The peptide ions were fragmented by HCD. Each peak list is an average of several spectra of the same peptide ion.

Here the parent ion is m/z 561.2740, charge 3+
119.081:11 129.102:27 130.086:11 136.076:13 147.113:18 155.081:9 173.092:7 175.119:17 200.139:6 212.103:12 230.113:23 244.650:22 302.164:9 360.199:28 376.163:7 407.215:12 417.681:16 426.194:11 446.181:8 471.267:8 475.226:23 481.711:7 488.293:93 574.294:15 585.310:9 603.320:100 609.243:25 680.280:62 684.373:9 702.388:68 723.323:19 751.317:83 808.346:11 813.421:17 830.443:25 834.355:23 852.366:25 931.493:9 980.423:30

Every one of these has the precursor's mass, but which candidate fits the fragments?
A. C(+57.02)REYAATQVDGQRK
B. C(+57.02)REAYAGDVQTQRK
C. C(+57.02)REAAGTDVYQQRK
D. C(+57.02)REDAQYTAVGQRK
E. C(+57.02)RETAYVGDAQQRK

A, sequence C(+57.02)REYAATQVDGQRK. In terms of matched b and y ions, the counts are 15 for A, 7 for B, 2 for C, 4 for D and 2 for E.

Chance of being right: 0.99
Interpreted peaks: 147.113 is y1, 488.293 is y4, 244.650 is y4^2+, 603.320 is y5, 302.164 is y5^2+, 702.388 is y6, 830.443 is y7, 931.493 is y8, 446.181 is b3, 609.243 is b4, 680.280 is b5, 751.317 is b6, 376.163 is b6^2+, 852.366 is b7, 980.423 is b8, 129.102 is y1-H2O, 130.086 is y1-NH3, 471.267 is y4-NH3, 585.310 is y5-H2O, 684.373 is y6-H2O, 813.421 is y7-NH3, 407.215 is y7-NH3^2+, 834.355 is b7-H2O, 417.681 is b7-H2O^2+, 481.711 is b8-H2O^2+, 723.323 is a6, 155.081 is internal-AT-H2O, 173.092 is internal-AT, 212.103 is internal-TQ-H2O, 230.113 is internal-TQ, 136.076 is Imm-Y